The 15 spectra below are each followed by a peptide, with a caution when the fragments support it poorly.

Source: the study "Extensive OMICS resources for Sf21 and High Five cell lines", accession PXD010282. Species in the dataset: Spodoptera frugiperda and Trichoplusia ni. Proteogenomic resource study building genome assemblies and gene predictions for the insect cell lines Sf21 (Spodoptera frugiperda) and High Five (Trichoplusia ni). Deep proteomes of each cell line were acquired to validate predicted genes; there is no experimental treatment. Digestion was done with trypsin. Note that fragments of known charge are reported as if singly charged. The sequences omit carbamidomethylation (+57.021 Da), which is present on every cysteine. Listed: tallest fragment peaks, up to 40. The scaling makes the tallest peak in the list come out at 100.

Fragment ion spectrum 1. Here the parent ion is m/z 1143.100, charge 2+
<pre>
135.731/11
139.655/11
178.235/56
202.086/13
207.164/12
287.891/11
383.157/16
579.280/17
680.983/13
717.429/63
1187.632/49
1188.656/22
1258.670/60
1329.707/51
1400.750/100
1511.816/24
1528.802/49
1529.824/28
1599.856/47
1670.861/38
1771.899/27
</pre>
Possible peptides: {"QAAELTAAQAAAAAVNDGTLASLR via the M+1 peak": "fairly high"}
Peak labels:
<pre>
135.731/11 = unknown
139.655/11 = unknown
178.235/56 = unknown
202.086/13 = unknown
207.164/12 = unknown
287.891/11 = unknown
383.157/16 = b4-NH3
579.280/17 = unknown
680.983/13 = unknown
717.429/63 = y7
1187.632/49 = y12
1188.656/22 = unknown
1258.670/60 = y13
1329.707/51 = y14
1400.750/100 = y15
1511.816/24 = unknown
1528.802/49 = y16
1529.824/28 = unknown
1599.856/47 = y17
1670.861/38 = y18
1771.899/27 = y19
</pre>

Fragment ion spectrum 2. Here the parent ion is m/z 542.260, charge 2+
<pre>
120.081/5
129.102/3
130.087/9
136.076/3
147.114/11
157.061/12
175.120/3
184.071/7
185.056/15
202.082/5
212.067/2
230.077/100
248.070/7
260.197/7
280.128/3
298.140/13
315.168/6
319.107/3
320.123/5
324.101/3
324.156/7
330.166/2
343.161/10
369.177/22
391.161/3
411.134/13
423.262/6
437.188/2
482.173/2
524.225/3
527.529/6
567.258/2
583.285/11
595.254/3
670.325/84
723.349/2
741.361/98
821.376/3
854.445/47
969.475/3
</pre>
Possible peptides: {"NN[Deamidated]LASCYLK": "fairly high", "N[Deamidated]NLASCYLK": "very low"}
Peak labels (top candidate):
<pre>
120.081/5 = unknown
129.102/3 = y1-H2O
130.087/9 = y1-NH3
136.076/3 = Imm-Y
147.114/11 = y1
157.061/12 = unknown
175.120/3 = unknown
184.071/7 = unknown
185.056/15 = unknown
202.082/5 = a2
212.067/2 = b2-H2O
230.077/100 = b2
248.070/7 = int SC
260.197/7 = y2
280.128/3 = unknown
298.140/13 = unknown
315.168/6 = a3
319.107/3 = int ASC
320.123/5 = unknown
324.101/3 = int CY
324.156/7 = unknown
330.166/2 = unknown
343.161/10 = b3
369.177/22 = unknown
391.161/3 = unknown
411.134/13 = int SCY
423.262/6 = y3
437.188/2 = int CYL
482.173/2 = int ASCY
524.225/3 = unknown
527.529/6 = unknown
567.258/2 = unknown
583.285/11 = y4
595.254/3 = unknown
670.325/84 = y5
723.349/2 = y6-H2O
741.361/98 = y6
821.376/3 = unknown
854.445/47 = y7
969.475/3 = y8
</pre>

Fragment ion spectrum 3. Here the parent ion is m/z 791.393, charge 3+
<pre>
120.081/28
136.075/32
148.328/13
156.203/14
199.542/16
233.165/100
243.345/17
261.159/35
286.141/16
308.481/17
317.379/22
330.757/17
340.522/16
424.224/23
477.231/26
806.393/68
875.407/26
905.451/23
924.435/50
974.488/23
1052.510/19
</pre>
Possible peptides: {"FIYVVDAGQSTHFVTIDACAR via the M+2 peak": "fairly high"}
Peak labels:
<pre>
120.081/28 = Imm-F
136.075/32 = Imm-Y
148.328/13 = unknown
156.203/14 = unknown
199.542/16 = unknown
233.165/100 = a2
243.345/17 = unknown
261.159/35 = b2
286.141/16 = int VDA
308.481/17 = unknown
317.379/22 = unknown
330.757/17 = unknown
340.522/16 = unknown
424.224/23 = b3
477.231/26 = y4
806.393/68 = y7
875.407/26 = unknown
905.451/23 = y8
924.435/50 = y17^2+
974.488/23 = b18-NH3^2+
1052.510/19 = y9
</pre>

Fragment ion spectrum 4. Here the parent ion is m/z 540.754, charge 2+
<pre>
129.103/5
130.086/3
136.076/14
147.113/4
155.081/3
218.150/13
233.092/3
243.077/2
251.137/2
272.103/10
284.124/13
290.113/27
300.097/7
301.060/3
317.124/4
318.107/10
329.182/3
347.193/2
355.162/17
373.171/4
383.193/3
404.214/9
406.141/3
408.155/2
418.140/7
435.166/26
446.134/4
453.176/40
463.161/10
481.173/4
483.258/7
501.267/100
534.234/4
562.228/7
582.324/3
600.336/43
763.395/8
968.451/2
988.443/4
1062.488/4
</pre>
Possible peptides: {"GN[Ammonia-loss]YYVPGEAK": "medium"}
Peak labels:
<pre>
129.103/5 = y1-H2O
130.086/3 = y1-NH3
136.076/14 = Imm-Y
147.113/4 = y1
155.081/3 = int PG
218.150/13 = y2
233.092/3 = unknown
243.077/2 = unknown
251.137/2 = y5^2+
272.103/10 = unknown
284.124/13 = int PGE
290.113/27 = a3
300.097/7 = b3-H2O
301.060/3 = unknown
317.124/4 = unknown
318.107/10 = b3
329.182/3 = y3-H2O
347.193/2 = y3
355.162/17 = int PGEA
373.171/4 = unknown
383.193/3 = int VPGE
404.214/9 = y4
406.141/3 = unknown
408.155/2 = unknown
418.140/7 = unknown
435.166/26 = unknown
446.134/4 = unknown
453.176/40 = a4
463.161/10 = b4-H2O
481.173/4 = b4
483.258/7 = y5-H2O
501.267/100 = y5
534.234/4 = unknown
562.228/7 = b5-H2O
582.324/3 = y6-H2O
600.336/43 = y6
763.395/8 = y7
968.451/2 = unknown
988.443/4 = unknown
1062.488/4 = unknown
</pre>

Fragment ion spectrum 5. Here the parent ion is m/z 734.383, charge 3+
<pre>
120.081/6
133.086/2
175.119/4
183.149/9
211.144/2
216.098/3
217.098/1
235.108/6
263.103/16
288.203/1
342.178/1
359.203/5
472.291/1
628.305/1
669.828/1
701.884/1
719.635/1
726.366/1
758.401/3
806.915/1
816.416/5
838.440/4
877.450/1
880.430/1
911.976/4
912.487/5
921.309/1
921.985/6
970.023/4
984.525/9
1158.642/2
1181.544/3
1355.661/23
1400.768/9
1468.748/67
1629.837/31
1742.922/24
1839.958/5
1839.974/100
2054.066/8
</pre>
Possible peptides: {"FDVPINDIERW[Oxidation]TNLLPSR": "medium"}
Peak labels:
<pre>
120.081/6 = Imm-F
133.086/2 = unknown
175.119/4 = y1
183.149/9 = int PI-CO
211.144/2 = int PI
216.098/3 = int TN
217.098/1 = unknown
235.108/6 = a2
263.103/16 = b2
288.203/1 = unknown
342.178/1 = y3-NH3
359.203/5 = y3
472.291/1 = y4
628.305/1 = unknown
669.828/1 = unknown
701.884/1 = unknown
719.635/1 = unknown
726.366/1 = unknown
758.401/3 = y12^2+
806.915/1 = y13-NH3^2+
816.416/5 = unknown
838.440/4 = unknown
877.450/1 = unknown
880.430/1 = unknown
911.976/4 = y15-NH3^2+
912.487/5 = unknown
921.309/1 = unknown
921.985/6 = unknown
970.023/4 = y16^2+
984.525/9 = y8-H2O
1158.642/2 = y9
1181.544/3 = unknown
1355.661/23 = unknown
1400.768/9 = y11
1468.748/67 = unknown
1629.837/31 = y13
1742.922/24 = y14
1839.958/5 = unknown
1839.974/100 = y15
2054.066/8 = y17
</pre>

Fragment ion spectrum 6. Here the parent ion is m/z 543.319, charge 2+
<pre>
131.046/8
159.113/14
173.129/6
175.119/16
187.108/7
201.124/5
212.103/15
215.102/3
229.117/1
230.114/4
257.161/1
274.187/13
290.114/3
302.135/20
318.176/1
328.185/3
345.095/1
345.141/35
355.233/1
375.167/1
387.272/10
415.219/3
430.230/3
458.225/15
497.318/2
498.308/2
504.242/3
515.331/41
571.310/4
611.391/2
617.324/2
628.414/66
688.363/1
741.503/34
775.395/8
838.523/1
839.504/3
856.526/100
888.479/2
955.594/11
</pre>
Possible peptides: {"[Carbamyl]-SVDLLQLVR": "fairly high"}
Peak labels:
<pre>
131.046/8 = b1
159.113/14 = unknown
173.129/6 = unknown
175.119/16 = y1
187.108/7 = int VD-CO
201.124/5 = int DL-CO
212.103/15 = b2-H2O
215.102/3 = int VD
229.117/1 = int DL
230.114/4 = b2
257.161/1 = y2-NH3
274.187/13 = y2
290.114/3 = unknown
302.135/20 = unknown
318.176/1 = unknown
328.185/3 = int VDL
345.095/1 = unknown
345.141/35 = b3
355.233/1 = int LLQ
375.167/1 = unknown
387.272/10 = y3
415.219/3 = unknown
430.230/3 = a4
458.225/15 = b4
497.318/2 = y4-H2O
498.308/2 = y4-NH3
504.242/3 = unknown
515.331/41 = y4
571.310/4 = b5
611.391/2 = y5-NH3
617.324/2 = unknown
628.414/66 = y5
688.363/1 = unknown
741.503/34 = y6
775.395/8 = unknown
838.523/1 = y7-H2O
839.504/3 = y7-NH3
856.526/100 = y7
888.479/2 = unknown
955.594/11 = y8
</pre>

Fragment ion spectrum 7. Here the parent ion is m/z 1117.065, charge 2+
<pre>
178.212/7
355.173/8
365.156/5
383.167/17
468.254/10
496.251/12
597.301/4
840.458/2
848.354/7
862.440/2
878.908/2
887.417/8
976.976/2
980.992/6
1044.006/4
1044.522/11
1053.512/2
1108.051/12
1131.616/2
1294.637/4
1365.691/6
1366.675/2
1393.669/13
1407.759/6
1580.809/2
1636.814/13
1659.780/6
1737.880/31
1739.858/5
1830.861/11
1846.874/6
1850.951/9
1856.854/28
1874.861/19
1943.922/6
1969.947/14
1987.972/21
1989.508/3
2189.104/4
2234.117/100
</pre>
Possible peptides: {"TGSHITGGDLYGLVHENTLVK with a sodium ion in place of a proton (+21.982 Da); the site is not settled": "fairly high"}
Peak labels:
<pre>
178.212/7 = unknown
355.173/8 = a4
365.156/5 = b4-H2O
383.167/17 = b4
468.254/10 = a5
496.251/12 = b5
597.301/4 = b6
840.458/2 = y7
848.354/7 = b9
862.440/2 = unknown
878.908/2 = b17-NH3^2+
887.417/8 = b17^2+
976.976/2 = unknown
980.992/6 = unknown
1044.006/4 = b20^2+
1044.522/11 = unknown
1053.512/2 = unknown
1108.051/12 = p-H2O^2+
1131.616/2 = unknown
1294.637/4 = unknown
1365.691/6 = unknown
1366.675/2 = unknown
1393.669/13 = b14
1407.759/6 = unknown
1580.809/2 = unknown
1636.814/13 = y15
1659.780/6 = b16
1737.880/31 = y16
1739.858/5 = unknown
1830.861/11 = unknown
1846.874/6 = a18
1850.951/9 = y17
1856.854/28 = b18-H2O
1874.861/19 = b18
1943.922/6 = unknown
1969.947/14 = b19-H2O
1987.972/21 = b19
1989.508/3 = unknown
2189.104/4 = unknown
2234.117/100 = unknown
</pre>

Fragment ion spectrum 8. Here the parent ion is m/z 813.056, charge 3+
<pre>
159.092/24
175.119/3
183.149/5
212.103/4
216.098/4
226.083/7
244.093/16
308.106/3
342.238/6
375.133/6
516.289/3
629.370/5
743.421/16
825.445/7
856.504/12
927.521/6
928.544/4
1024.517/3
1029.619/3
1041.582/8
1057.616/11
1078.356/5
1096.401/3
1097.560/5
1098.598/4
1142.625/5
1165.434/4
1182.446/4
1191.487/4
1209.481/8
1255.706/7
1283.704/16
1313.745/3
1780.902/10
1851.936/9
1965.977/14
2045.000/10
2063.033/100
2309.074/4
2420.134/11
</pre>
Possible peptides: {"QDMPNAMTAAELTNALNLNNLR and a sodium ion in place of a proton (+21.982 Da), position not fixed by the fragments": "fairly high"}
Peak labels:
<pre>
159.092/24 = unknown
175.119/3 = y1
183.149/5 = unknown
212.103/4 = int PN
216.098/4 = a2
226.083/7 = b2-H2O
244.093/16 = b2
308.106/3 = unknown
342.238/6 = unknown
375.133/6 = b3
516.289/3 = y4
629.370/5 = y5
743.421/16 = y6
825.445/7 = unknown
856.504/12 = y7
927.521/6 = unknown
928.544/4 = unknown
1024.517/3 = unknown
1029.619/3 = unknown
1041.582/8 = y9
1057.616/11 = unknown
1078.356/5 = unknown
1096.401/3 = unknown
1097.560/5 = unknown
1098.598/4 = unknown
1142.625/5 = y10
1165.434/4 = b11-NH3
1182.446/4 = b11
1191.487/4 = unknown
1209.481/8 = unknown
1255.706/7 = y11
1283.704/16 = unknown
1313.745/3 = unknown
1780.902/10 = y16
1851.936/9 = y17
1965.977/14 = y18
2045.000/10 = y19-H2O
2063.033/100 = y19
2309.074/4 = y21
2420.134/11 = unknown
</pre>

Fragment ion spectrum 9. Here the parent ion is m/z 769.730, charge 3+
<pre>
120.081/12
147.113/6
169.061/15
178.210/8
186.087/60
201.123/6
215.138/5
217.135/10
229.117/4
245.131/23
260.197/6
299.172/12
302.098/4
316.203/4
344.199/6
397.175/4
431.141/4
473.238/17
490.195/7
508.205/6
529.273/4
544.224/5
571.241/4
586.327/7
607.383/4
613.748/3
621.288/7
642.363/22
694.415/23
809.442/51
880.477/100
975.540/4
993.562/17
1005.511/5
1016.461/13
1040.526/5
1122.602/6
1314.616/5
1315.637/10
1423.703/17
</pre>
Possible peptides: {"GQLPFVELN[Deamidated]GEEIADSSFIIK": "fairly high"}
Peak labels:
<pre>
120.081/12 = Imm-F
147.113/6 = y1
169.061/15 = b2-NH3
178.210/8 = unknown
186.087/60 = b2
201.123/6 = int VE-CO
215.138/5 = unknown
217.135/10 = int PF-CO
229.117/4 = int VE
245.131/23 = int PF
260.197/6 = y2
299.172/12 = b3
302.098/4 = int N[Deamidated]GE
316.203/4 = unknown
344.199/6 = int PFV
397.175/4 = unknown
431.141/4 = int N[Deamidated]GEE
473.238/17 = int PFVE
490.195/7 = unknown
508.205/6 = unknown
529.273/4 = unknown
544.224/5 = unknown
571.241/4 = unknown
586.327/7 = int PFVEL
607.383/4 = y5
613.748/3 = unknown
621.288/7 = unknown
642.363/22 = b6
694.415/23 = y6
809.442/51 = y7
880.477/100 = y8
975.540/4 = y9-H2O
993.562/17 = y9
1005.511/5 = unknown
1016.461/13 = unknown
1040.526/5 = unknown
1122.602/6 = y10
1314.616/5 = b12
1315.637/10 = unknown
1423.703/17 = y13
</pre>

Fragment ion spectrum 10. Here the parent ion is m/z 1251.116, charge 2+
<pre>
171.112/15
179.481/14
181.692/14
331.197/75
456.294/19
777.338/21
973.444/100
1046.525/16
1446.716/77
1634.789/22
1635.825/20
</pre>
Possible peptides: {"AVVGGFTFSSTPTFKPVTDDDPSK via the M+1 peak": "fairly high"}
Peak labels:
<pre>
171.112/15 = b2
179.481/14 = unknown
181.692/14 = unknown
331.197/75 = y3
456.294/19 = unknown
777.338/21 = unknown
973.444/100 = y9
1046.525/16 = unknown
1446.716/77 = y13
1634.789/22 = y15
1635.825/20 = unknown
</pre>

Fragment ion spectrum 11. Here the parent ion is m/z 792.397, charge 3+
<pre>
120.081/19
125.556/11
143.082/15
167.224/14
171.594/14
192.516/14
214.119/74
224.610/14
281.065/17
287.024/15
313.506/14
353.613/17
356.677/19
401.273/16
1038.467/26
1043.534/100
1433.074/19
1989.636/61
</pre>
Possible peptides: {"AAAALDVEDAFKEPQIISDNEK via the M+1 peak": "low"}
Peak labels:
<pre>
120.081/19 = Imm-F
125.556/11 = unknown
143.082/15 = b2
167.224/14 = unknown
171.594/14 = unknown
192.516/14 = unknown
214.119/74 = b3
224.610/14 = unknown
281.065/17 = unknown
287.024/15 = unknown
313.506/14 = unknown
353.613/17 = unknown
356.677/19 = unknown
401.273/16 = unknown
1038.467/26 = unknown
1043.534/100 = y9
1433.074/19 = unknown
1989.636/61 = unknown
</pre>

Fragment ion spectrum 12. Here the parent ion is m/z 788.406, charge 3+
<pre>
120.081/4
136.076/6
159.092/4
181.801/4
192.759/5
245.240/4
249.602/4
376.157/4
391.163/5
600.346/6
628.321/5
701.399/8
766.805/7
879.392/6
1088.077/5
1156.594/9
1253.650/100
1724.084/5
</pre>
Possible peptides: {"MPIDPNQTVLPPETQTPTINR via the M+1 peak": "low"}
Peak labels:
<pre>
120.081/4 = unknown
136.076/6 = unknown
159.092/4 = unknown
181.801/4 = unknown
192.759/5 = unknown
245.240/4 = unknown
249.602/4 = unknown
376.157/4 = unknown
391.163/5 = unknown
600.346/6 = y5
628.321/5 = unknown
701.399/8 = y6
766.805/7 = unknown
879.392/6 = b8-H2O
1088.077/5 = unknown
1156.594/9 = y10
1253.650/100 = y11
1724.084/5 = unknown
</pre>

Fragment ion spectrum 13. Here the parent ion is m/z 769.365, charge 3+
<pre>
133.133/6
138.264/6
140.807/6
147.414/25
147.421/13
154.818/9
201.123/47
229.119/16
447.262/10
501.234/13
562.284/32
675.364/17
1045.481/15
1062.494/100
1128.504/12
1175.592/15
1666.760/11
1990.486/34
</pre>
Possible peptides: {"DLTNENNTEVLSDNAIDSNVK via the M+1 peak": "fairly high"}
Peak labels:
<pre>
133.133/6 = unknown
138.264/6 = unknown
140.807/6 = unknown
147.414/25 = unknown
147.421/13 = unknown
154.818/9 = unknown
201.123/47 = a2
229.119/16 = b2
447.262/10 = y4
501.234/13 = unknown
562.284/32 = y5
675.364/17 = y6
1045.481/15 = y10-NH3
1062.494/100 = y10
1128.504/12 = unknown
1175.592/15 = y11
1666.760/11 = unknown
1990.486/34 = unknown
</pre>

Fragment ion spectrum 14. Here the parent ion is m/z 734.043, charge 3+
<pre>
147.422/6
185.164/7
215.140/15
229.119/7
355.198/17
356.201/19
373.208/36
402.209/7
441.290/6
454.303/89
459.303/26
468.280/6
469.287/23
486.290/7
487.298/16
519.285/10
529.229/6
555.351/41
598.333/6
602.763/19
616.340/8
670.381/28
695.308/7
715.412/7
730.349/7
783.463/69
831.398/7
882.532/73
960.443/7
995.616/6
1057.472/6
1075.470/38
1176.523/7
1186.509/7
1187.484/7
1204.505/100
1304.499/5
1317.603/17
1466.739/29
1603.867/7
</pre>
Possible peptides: {"QREQSTTEDEIVIDTPPLK via the M+1 peak": "high"}
Peak labels:
<pre>
147.422/6 = unknown
185.164/7 = unknown
215.140/15 = unknown
229.119/7 = int ID
355.198/17 = unknown
356.201/19 = unknown
373.208/36 = unknown
402.209/7 = unknown
441.290/6 = unknown
454.303/89 = y4
459.303/26 = unknown
468.280/6 = unknown
469.287/23 = unknown
486.290/7 = unknown
487.298/16 = unknown
519.285/10 = unknown
529.229/6 = b9-H2O^2+
555.351/41 = y5
598.333/6 = unknown
602.763/19 = b10^2+
616.340/8 = unknown
670.381/28 = y6
695.308/7 = unknown
715.412/7 = unknown
730.349/7 = b6
783.463/69 = y7
831.398/7 = b7
882.532/73 = y8
960.443/7 = b8
995.616/6 = y9
1057.472/6 = unknown
1075.470/38 = b9
1176.523/7 = a10
1186.509/7 = b10-H2O
1187.484/7 = b10-NH3
1204.505/100 = b10
1304.499/5 = unknown
1317.603/17 = b11
1466.739/29 = unknown
1603.867/7 = unknown
</pre>

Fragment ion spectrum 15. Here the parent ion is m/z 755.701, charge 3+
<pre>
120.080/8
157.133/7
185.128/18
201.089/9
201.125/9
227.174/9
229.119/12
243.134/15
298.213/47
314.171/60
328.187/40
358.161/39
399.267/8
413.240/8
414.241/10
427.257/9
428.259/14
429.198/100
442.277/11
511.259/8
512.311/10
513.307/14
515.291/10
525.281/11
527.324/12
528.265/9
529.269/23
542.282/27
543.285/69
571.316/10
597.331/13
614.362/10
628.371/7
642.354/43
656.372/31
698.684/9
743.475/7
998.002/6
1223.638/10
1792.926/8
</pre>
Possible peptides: {"GDPSDGVLHYYDSDIRDIVK via the M+1 peak": "low"}
Peak labels:
<pre>
120.080/8 = unknown
157.133/7 = unknown
185.128/18 = unknown
201.089/9 = unknown
201.125/9 = unknown
227.174/9 = unknown
229.119/12 = unknown
243.134/15 = unknown
298.213/47 = unknown
314.171/60 = unknown
328.187/40 = unknown
358.161/39 = unknown
399.267/8 = unknown
413.240/8 = unknown
414.241/10 = unknown
427.257/9 = unknown
428.259/14 = unknown
429.198/100 = unknown
442.277/11 = unknown
511.259/8 = unknown
512.311/10 = unknown
513.307/14 = unknown
515.291/10 = unknown
525.281/11 = unknown
527.324/12 = unknown
528.265/9 = unknown
529.269/23 = unknown
542.282/27 = unknown
543.285/69 = unknown
571.316/10 = unknown
597.331/13 = unknown
614.362/10 = unknown
628.371/7 = unknown
642.354/43 = unknown
656.372/31 = unknown
698.684/9 = unknown
743.475/7 = y6
998.002/6 = y17^2+
1223.638/10 = y10
1792.926/8 = y15
</pre>